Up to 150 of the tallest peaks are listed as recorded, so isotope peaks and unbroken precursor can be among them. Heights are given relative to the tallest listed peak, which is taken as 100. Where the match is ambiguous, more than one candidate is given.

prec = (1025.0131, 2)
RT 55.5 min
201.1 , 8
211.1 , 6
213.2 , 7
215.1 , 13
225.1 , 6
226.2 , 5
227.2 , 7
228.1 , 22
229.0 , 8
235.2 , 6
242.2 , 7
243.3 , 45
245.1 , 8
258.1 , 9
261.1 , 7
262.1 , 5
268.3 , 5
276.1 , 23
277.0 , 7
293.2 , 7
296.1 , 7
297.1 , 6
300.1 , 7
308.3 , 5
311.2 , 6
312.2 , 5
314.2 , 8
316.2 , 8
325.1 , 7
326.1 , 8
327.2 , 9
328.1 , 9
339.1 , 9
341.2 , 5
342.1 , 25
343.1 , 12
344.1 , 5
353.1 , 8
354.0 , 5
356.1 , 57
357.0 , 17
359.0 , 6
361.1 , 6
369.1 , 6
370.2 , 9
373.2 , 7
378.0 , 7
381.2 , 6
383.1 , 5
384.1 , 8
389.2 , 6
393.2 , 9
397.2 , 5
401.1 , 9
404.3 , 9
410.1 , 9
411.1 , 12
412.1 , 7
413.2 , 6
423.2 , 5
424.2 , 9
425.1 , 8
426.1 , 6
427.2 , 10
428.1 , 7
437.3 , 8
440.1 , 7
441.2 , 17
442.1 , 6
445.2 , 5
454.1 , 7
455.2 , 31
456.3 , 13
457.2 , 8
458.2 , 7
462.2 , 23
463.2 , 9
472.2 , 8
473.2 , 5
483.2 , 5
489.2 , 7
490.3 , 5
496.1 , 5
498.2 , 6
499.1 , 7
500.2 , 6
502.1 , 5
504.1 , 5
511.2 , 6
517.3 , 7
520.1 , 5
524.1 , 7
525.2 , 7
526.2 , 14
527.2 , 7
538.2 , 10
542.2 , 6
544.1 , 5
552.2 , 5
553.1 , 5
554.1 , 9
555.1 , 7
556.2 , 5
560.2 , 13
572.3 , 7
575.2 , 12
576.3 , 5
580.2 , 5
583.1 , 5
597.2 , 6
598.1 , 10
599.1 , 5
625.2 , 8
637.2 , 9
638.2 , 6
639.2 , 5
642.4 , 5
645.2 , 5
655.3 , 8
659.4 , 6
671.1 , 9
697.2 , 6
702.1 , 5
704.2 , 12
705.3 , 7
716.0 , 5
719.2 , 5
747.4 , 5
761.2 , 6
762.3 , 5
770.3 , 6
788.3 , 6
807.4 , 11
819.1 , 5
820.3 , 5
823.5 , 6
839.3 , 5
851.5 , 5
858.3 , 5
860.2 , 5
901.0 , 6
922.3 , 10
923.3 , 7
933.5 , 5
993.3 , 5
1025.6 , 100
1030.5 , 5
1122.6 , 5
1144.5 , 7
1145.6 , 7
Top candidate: INQVVTWSQAAM(+15.99)EIWEK
How sure: confident
Modifications: oxidation on M12; Precursor mass error: +3.9 ppm; Intensity explained: 20%; Bonds covered: 9 of 16; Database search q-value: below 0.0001; Source protein: UPF0478 protein YtxG (ytxG, P40779); Protein's organism: Bacillus subtilis; Neutral mass: 2048.012 Da; Residues the ladder does not order: I1-N2, V5-T6, W7-A10, A11-M12, E16-K17
Fragment matches: 276.1 y2; 462.2 y3; 575.2 y4; 704.2 y5; 922.3 y7; 228.1 b2; 356.1 b3; 455.2 b4; 655.3 b6; 258.1 y2-18; 339.1 b3-17; 357.0 b3 13C; 456.3 b4 13C; 463.2 y3 13C; 576.3 y4 13C; 923.3 y7 13C

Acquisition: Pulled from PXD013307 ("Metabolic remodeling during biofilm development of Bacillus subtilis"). Sample source (organism): Bacillus subtilis subsp. subtilis NCIB 3610 = ATCC 6051 = DSM 10. Cell pellets lysed in 6 M guanidine HCl with heating, methanol precipitation, reduction/alkylation (TCEP/CAA) in urea, overnight trypsin digestion, Strata-X desalting; peptides analysed by nanoLC-MS/MS on Orbitrap instruments. Sample conditions: strain: NCIB 3610; material: pellicle biofilm cells; time: 28 h. Proteolysis was carried out with trypsin. The data were collected using HCD fragmentation. Fragments were measured at unit resolution, so match them within 0.5 m/z.